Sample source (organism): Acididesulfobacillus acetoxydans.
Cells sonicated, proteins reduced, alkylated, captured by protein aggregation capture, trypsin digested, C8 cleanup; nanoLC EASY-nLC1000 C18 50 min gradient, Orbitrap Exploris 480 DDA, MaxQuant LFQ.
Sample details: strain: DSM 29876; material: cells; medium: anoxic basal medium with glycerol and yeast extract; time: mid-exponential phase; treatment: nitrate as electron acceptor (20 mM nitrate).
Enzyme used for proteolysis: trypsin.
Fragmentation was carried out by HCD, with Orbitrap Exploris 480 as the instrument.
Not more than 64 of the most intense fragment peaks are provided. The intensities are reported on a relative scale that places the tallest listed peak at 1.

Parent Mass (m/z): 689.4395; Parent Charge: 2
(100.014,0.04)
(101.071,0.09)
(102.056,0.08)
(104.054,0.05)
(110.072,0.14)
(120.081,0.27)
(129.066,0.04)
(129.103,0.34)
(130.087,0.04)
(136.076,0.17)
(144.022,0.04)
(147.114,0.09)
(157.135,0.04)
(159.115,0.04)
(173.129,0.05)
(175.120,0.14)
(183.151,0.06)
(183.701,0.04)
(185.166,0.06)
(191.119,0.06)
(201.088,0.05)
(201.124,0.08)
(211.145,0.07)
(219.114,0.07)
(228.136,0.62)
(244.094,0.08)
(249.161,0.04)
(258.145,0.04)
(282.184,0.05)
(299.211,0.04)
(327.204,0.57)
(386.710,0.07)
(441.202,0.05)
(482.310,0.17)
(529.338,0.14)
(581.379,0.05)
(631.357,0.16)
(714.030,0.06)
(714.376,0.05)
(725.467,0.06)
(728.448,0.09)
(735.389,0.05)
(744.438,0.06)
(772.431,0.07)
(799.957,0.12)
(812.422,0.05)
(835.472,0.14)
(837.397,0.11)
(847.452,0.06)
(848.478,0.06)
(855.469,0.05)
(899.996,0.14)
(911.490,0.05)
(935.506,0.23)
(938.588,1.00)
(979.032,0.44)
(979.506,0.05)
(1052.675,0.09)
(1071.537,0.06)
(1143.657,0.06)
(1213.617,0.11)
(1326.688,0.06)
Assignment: LNVIPLFVPPLR
Confidence in the match: 99%
Modifications: none; Formula: C68H112N16O14; Calculated mass: 1376.8544 Da; Backbone bonds with an ion: 7 of 11
Fragment annotation: immonium F = 120.081; y1 = 175.120; b2 = 228.136; a3 = 299.211; b3 = 327.204; y4 = 482.310; y5 = 581.379; y6 = 728.448; y8 = 938.588